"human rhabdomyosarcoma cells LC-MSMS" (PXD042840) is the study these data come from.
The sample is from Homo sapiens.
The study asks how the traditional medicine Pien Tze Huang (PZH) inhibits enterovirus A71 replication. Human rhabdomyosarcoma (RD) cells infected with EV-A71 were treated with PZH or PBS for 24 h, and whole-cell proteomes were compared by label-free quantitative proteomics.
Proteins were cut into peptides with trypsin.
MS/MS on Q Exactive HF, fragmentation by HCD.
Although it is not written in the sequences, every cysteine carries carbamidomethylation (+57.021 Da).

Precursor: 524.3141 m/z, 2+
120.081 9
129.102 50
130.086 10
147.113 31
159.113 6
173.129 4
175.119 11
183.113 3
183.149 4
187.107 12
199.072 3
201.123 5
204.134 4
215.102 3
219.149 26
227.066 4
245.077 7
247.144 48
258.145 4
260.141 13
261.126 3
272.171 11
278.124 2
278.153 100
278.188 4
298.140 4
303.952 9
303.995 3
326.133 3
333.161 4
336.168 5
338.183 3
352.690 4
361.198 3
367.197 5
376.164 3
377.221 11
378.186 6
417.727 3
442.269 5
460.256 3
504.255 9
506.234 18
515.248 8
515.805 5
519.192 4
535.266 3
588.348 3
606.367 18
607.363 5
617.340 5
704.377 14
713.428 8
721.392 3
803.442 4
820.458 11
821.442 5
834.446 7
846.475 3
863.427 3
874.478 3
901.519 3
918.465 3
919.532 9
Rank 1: KVVDPFSKK (confident)
PTMs: none
Theoretical neutral mass: 1046.6124 Da
Share of listed intensity explained: 30%
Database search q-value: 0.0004
Protein match: Small ribosomal subunit protein eS1 (RPS3A, P61247)
Species: Homo sapiens
Observed mass: 1046.614 Da
Order not fixed by the main ion series: P5-K8
Peak labels:
147.113: y1
606.367: y5
721.392: y6
361.198: y6++
820.458: y7
919.532: y8
442.269: b4
901.519: b8
129.102: y1-H2O
130.086: y1-NH3
588.348: y5-H2O
704.377: y6-NH3
352.690: y6-NH3++
803.442: y7-NH3
515.805: precursor-NH3++
120.081: imm. F